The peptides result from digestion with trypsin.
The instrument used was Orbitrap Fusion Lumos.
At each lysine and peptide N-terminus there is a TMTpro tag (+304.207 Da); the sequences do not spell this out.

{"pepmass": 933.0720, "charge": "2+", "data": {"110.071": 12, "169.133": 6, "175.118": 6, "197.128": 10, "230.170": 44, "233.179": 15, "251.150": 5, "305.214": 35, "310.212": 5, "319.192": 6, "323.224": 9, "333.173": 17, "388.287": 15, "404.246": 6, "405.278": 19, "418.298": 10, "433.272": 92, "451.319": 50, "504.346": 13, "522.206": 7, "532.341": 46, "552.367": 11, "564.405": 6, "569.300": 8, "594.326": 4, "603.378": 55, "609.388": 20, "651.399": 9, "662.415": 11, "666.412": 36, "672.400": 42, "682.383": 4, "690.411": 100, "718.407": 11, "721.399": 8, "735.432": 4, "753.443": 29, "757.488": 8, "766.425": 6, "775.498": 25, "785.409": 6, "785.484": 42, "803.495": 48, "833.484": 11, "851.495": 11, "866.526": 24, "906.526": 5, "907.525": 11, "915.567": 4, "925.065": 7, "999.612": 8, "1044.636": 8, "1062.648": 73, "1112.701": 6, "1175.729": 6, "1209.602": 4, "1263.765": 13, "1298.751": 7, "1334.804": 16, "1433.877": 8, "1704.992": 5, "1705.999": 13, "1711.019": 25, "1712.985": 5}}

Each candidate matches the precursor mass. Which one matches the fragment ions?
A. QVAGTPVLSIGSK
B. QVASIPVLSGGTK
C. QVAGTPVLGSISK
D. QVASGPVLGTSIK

B, sequence QVASIPVLSGGTK. The counts of b and y ions that match are 4 for A, 15 for B, 4 for C and 7 for D.

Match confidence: 99%
Peak annotations:
int PV-28	169.133
int PV	197.128
intact tag	305.214
int IPV	310.212
a1	405.278
b1	433.272
y1	451.319
a2	504.346
b2	532.341
y2	552.367
b3	603.378
y3	609.388
a4	662.415
y4	666.412
b4-18	672.400
b4	690.411
y5-18	735.432
y5	753.443
a5	775.498
b5-18	785.484
b5	803.495
y6	866.526
b7	999.612
y8-18	1044.636
y8	1062.648
b8	1112.701
y9	1175.729